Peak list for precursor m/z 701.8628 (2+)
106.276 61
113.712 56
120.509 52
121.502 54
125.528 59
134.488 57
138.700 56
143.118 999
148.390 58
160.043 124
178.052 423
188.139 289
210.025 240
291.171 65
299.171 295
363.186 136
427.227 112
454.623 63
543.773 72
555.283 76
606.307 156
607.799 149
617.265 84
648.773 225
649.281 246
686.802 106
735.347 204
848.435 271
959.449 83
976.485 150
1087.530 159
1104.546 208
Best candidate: (cam)-LQQQIESGVSEK (moderate, 70%)
Peaks accounted for:
- a1+, 143.118
- b2+, 299.171
- y3+, 363.186
- b3+, 427.227
- y10-H2O++, 543.773
- b4+, 555.283
- y6+, 606.307
- y11-H2O++, 607.799
- y7+, 735.347
- y8+, 848.435
- y9-NH3+, 959.449
- y9+, 976.485
- y10-NH3+, 1087.530
- y10+, 1104.546

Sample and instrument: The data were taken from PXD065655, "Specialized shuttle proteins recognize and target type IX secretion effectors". Derived from Flavobacterium johnsoniae. Experimental condition: strain: CJ1827 (streptomycin-resistant derivative of ATCC 17061); material: cell lysate; medium: Casitone Yeast Extract (CYE); extract: anti-GFP co-immunoprecipitation after DSSO cross-linking. Proteolysis was carried out with trypsin. The mass spectrometer used for acquisition was Q Exactive Plus. These are deconvoluted peaks, so an ion of higher charge, the precursor included, can appear at its 1+ m/z.